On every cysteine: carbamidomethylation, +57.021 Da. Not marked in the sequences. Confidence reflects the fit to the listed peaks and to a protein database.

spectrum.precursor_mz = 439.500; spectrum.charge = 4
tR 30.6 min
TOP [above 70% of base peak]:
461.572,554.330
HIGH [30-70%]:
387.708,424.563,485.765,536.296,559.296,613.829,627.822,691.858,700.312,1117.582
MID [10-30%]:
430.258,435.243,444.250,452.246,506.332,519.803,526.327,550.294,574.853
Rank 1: LRFHYGLTEHQLLK
ID confidence: confident, 99%
PTMs: none
Intensity explained: 69%
Backbone bonds with an ion: 7 of 13
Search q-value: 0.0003
Protein match: Small ribosomal subunit protein uS4c (rps4, P56799)
Species: Arabidopsis thaliana
Residues the ladder does not order: L1-H4, T8-E9, L12-K14
Ions assigned: 519.803 = y9++, 554.330 = b4, 387.708 = b6++ +YG, 444.250 = b7++ +L, 1117.582 = b9 +TE, 559.296 = b9++, 627.822 = b10++ +H, 691.858 = b11++ +Q, 461.572 = b11+++, 485.765 = b8-H2O++, 550.294 = b9-H2O++, 526.327 = a4, 435.243 = precursor-NH3++++

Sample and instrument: This one is from Arabidopsis thaliana. Recorded for this sample: strain: Col-0; time: 2.5 weeks growth; medium: soil, 16 hour photoperiod. Cleaved with trypsin. Instrument: Q Exactive.